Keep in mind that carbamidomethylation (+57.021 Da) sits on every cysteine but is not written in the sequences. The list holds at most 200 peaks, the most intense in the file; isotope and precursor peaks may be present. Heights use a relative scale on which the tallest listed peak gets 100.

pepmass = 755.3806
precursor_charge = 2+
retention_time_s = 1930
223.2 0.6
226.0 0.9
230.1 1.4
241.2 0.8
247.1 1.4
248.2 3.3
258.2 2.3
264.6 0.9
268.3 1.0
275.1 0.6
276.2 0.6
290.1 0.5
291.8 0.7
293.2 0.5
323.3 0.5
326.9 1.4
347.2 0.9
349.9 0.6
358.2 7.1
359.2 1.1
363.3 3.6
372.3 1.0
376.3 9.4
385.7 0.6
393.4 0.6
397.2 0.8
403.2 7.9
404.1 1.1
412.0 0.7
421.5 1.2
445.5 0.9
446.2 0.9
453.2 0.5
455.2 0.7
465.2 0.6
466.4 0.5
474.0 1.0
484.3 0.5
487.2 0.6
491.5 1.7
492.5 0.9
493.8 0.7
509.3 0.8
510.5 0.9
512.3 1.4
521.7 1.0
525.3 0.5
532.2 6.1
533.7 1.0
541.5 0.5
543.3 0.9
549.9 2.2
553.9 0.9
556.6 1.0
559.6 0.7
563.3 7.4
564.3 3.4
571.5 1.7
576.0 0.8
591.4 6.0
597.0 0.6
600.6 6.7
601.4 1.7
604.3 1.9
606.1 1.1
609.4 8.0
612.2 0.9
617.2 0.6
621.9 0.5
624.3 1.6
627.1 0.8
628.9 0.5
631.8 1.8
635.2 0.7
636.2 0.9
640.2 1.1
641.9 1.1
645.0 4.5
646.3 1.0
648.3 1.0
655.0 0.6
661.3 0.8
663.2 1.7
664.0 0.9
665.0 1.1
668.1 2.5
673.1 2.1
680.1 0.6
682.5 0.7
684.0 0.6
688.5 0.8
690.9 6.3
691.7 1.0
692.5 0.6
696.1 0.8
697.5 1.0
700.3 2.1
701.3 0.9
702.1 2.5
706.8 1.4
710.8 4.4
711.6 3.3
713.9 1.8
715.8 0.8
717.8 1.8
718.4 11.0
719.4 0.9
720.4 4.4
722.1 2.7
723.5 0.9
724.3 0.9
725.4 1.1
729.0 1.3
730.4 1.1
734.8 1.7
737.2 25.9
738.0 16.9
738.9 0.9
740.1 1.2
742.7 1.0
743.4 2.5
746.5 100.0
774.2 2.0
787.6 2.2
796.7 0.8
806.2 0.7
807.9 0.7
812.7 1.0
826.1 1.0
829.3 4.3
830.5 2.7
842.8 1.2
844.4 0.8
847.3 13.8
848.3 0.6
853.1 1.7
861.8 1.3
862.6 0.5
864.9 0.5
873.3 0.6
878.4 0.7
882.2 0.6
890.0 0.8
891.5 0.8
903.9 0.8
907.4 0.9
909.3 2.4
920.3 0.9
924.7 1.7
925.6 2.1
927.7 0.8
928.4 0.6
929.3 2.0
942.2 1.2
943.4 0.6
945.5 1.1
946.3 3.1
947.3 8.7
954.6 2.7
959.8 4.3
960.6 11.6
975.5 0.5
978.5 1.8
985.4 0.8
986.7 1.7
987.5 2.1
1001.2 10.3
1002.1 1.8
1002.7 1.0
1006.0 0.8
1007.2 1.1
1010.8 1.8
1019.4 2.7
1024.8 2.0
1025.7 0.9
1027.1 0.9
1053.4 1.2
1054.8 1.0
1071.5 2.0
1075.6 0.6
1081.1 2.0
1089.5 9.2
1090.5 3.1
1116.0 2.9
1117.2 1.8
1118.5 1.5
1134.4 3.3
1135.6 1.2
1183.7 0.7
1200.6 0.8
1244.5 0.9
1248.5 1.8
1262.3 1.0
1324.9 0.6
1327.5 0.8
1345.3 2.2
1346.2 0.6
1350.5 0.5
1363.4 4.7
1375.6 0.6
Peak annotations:
248.2  y2
358.2  y3-H2O
359.2  y3-H2O iso1
376.3  y3
403.2  b3-H2O
404.1  b3-H2O iso1
532.2  b4-H2O
609.4  y10++
690.9  y11++
700.3  y6-H2O
701.3  y6-H2O iso1
718.4  y6
719.4  y6 iso1
746.5  precursor-H2O++
774.2  b6-H2O
829.3  y7-H2O
847.3  y7
848.3  y7 iso1
960.6  y8
1001.2  b8-H2O
1002.1  b8-H2O iso1
1019.4  b8
1071.5  y9-H2O
1089.5  y9
1090.5  y9 iso1
1134.4  b9
1135.6  b9 iso1
Rank 1: EYQEIENLDKTK - 99%
PTMs: none | Theoretical neutral mass: 1508.7359 Da | Matched intensity: 45% | Bonds covered: 9 of 11 | Source protein: ASNSD1 upstream open reading frame protein (ASDURF, L0R819) | Position in protein: 82-93 | Neutral mass: 1508.747 Da

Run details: Species of origin: Homo sapiens. Sample conditions: material: cultured cells; health: colorectal cancer; mixed cell lines: SW480 (non-metastatic) and SW620 (metastatic). Protein cleavage by trypsin. The data come from LTQ Orbitrap Velos. MS2 resolution: low (0.5 m/z tolerance).